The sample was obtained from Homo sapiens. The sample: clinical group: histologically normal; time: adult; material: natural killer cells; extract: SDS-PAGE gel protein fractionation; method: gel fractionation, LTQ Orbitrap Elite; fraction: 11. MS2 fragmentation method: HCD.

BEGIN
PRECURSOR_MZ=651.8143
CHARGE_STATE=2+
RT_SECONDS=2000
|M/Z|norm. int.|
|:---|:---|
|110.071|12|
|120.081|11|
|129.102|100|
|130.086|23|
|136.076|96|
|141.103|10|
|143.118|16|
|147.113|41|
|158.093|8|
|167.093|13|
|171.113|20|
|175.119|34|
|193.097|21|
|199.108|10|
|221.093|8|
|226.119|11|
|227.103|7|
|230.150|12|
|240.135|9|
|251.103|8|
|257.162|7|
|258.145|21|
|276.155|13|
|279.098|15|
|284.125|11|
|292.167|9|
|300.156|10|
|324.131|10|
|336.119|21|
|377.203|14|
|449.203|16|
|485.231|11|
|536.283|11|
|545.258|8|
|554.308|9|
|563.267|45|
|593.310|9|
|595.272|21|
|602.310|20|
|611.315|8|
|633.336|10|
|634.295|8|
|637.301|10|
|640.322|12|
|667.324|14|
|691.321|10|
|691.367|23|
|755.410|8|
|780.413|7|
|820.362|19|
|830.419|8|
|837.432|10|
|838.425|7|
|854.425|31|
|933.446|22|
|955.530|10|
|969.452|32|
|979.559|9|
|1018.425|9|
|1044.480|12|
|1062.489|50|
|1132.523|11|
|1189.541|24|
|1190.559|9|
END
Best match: LGYDYKGETEK
Confidence: 0.99
Other possibilities: -
Calculated monoisotopic mass: 1301.6139 Da | Precursor mass error: +0.1 ppm | Share of listed intensity explained: 58% | Bonds covered: 9 of 10 | From protein: Hematopoietic lineage cell-specific protein (HCLS1, P14317) | Protein positions: 173-183 | Organism: Homo sapiens | Neutral mass: 1301.614 Da | Order taken from the database: G7-E8
Peak identities: 129.10 is y(1)-H2O, 130.09 is y(1)-NH3, 136.08 is Y immonium, 143.12 is a(2), 147.11 is y(1), 171.11 is b(2), 193.10 is GY-CO internal, 221.09 is GY internal, 251.10 is YD-CO internal, 258.15 is y(2)-H2O, 276.16 is y(2), 279.10 is YD internal, 292.17 is YK internal, 336.12 is GYD internal, 377.20 is y(3), 449.20 is b(4), 485.23 is y(8)^2, 545.26 is y(5)-H2O, 563.27 is y(5), 595.27 is y(10)^2, 691.37 is y(6), 854.43 is y(7), 969.45 is y(8), 1132.52 is y(9), 1189.54 is y(10)